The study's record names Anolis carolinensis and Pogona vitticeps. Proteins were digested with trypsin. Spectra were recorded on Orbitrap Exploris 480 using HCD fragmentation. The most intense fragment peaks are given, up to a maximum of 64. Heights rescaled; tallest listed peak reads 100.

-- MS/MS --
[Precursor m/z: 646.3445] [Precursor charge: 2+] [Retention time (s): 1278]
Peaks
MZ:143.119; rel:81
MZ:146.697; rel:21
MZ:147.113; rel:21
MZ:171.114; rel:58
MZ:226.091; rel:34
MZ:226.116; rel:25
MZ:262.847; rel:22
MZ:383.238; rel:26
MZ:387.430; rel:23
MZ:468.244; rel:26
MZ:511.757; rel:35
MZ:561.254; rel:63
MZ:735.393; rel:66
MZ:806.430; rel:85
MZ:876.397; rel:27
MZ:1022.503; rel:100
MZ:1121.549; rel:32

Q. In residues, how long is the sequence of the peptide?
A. The peptide has 13 residues.

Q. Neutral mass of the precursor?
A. Taking the proton mass 1.00728 off the m/z and then multiplying by 2 gives 1290.674 Da.

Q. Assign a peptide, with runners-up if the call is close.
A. GLVSEAGGTHHVK
Reliability: secure, 99%

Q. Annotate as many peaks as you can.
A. 1022.50 -> y10 | 806.43 -> y8 | 143.12 -> a2 | 735.39 -> y7 | 171.11 -> b2 | 511.76 -> y10^2 | 468.24 -> y9^2 | 383.24 -> y3 | 147.11 -> y1

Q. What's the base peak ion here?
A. You are looking at y10 at m/z 1022.503, which corresponds to the last 10 residues (SEAGGTHHVK), charge 1+.